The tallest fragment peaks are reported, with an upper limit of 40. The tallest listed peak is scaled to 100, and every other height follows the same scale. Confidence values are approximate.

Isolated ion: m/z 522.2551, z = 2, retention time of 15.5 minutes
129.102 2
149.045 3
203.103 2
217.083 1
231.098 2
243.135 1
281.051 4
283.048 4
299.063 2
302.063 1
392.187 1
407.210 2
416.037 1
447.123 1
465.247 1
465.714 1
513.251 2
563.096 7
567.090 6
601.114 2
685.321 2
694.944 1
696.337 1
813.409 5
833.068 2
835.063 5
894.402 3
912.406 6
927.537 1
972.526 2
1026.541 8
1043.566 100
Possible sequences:
#1 TEKAEHSEL (confidence 0.99)
Chemical formula: C43H70N12O18 | Monoisotopic mass: 1042.4931 Da | Precursor error: +2.4 ppm | Matched intensity: 15% | Bond coverage: 5 of 8 | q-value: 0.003 | From protein: snRNA-activating protein complex subunit 2 (SNAPC2, Q13487) | Position in protein: 296-304 | Species: Homo sapiens | Neutral mass: 1042.496 Da
Peak assignments: 203.103 a2+, 231.098 b2+, 243.135 y2-H2O+, 392.187 b7++, 407.210 y7++, 513.251 prec-H2O++, 685.321 y6+, 696.337 b6+, 813.409 y7+, 894.402 b8-H2O+, 912.406 b8+

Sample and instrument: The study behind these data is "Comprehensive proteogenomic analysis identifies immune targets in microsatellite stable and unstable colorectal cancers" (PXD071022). The specimen is from Homo sapiens. Protease: none. Data were collected on Orbitrap Ascend.